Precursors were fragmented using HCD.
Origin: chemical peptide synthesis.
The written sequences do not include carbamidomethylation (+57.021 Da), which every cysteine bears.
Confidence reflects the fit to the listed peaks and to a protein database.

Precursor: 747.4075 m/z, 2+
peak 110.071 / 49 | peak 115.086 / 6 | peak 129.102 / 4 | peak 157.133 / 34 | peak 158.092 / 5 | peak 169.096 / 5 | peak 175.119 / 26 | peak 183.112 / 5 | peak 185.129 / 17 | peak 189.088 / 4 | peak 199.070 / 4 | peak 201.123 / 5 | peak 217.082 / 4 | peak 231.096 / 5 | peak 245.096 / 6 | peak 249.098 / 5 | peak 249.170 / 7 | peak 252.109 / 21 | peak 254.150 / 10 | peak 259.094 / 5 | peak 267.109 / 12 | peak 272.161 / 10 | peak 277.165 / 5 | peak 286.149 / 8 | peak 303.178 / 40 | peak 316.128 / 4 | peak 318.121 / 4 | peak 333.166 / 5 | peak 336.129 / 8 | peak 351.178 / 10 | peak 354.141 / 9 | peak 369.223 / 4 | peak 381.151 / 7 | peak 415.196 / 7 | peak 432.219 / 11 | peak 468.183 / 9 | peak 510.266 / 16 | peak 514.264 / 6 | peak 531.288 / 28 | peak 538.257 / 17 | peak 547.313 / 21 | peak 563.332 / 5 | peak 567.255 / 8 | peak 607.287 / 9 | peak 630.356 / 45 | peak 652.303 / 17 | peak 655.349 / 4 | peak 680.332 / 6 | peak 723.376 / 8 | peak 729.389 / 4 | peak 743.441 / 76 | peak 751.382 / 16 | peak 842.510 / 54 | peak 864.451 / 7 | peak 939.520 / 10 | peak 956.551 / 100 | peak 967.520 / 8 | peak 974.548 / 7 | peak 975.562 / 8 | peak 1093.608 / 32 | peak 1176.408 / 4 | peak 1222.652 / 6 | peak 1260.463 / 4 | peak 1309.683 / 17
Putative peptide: ALSEHNVLVVEGAR 99%
Modified residues: none | Calculated mass: 1492.7998 Da | Error: +0.4 ppm | Explained intensity: 87% | Measured neutral mass: 1492.800 Da
Peak identities:
peak 110.071 / 49 = immonium H | peak 115.086 / 6 = ? | peak 129.102 / 4 = ? | peak 157.133 / 34 = a2 | peak 158.092 / 5 = y1-NH3 | peak 169.096 / 5 = ? | peak 175.119 / 26 = y1 | peak 183.112 / 5 = LS-H2O internal | peak 185.129 / 17 = b2 | peak 189.088 / 4 = SE-CO internal | peak 199.070 / 4 = SE-H2O internal | peak 201.123 / 5 = LS internal | peak 217.082 / 4 = SE internal | peak 231.096 / 5 = ? | peak 245.096 / 6 = ? | peak 249.098 / 5 = EH-H2O internal | peak 249.170 / 7 = ? | peak 252.109 / 21 = HN internal | peak 254.150 / 10 = b3-H2O | peak 259.094 / 5 = ? | peak 267.109 / 12 = EH internal | peak 272.161 / 10 = b3 | peak 277.165 / 5 = ? | peak 286.149 / 8 = y3-NH3 | peak 303.178 / 40 = y3 | peak 316.128 / 4 = ? | peak 318.121 / 4 = ? | peak 333.166 / 5 = ? | peak 336.129 / 8 = SEH-H2O internal | peak 351.178 / 10 = HNV internal | peak 354.141 / 9 = SEH internal | peak 369.223 / 4 = ? | peak 381.151 / 7 = EHN internal | peak 415.196 / 7 = y4-NH3 | peak 432.219 / 11 = y4 | peak 468.183 / 9 = SEHN internal | peak 510.266 / 16 = a5 | peak 514.264 / 6 = y5-NH3 | peak 531.288 / 28 = y5 | peak 538.257 / 17 = b5 | peak 547.313 / 21 = y10++ | peak 563.332 / 5 = ? | peak 567.255 / 8 = ? | peak 607.287 / 9 = ? | peak 630.356 / 45 = y6 | peak 652.303 / 17 = b6 | peak 655.349 / 4 = y12++ | peak 680.332 / 6 = ? | peak 723.376 / 8 = a7 | peak 729.389 / 4 = ? | peak 743.441 / 76 = y7 | peak 751.382 / 16 = b7 | peak 842.510 / 54 = y8 | peak 864.451 / 7 = b8 | peak 939.520 / 10 = y9-NH3 | peak 956.551 / 100 = y9 | peak 967.520 / 8 = ? | peak 974.548 / 7 = ? | peak 975.562 / 8 = ? | peak 1093.608 / 32 = y10 | peak 1176.408 / 4 = ? | peak 1222.652 / 6 = y11 | peak 1260.463 / 4 = ? | peak 1309.683 / 17 = y12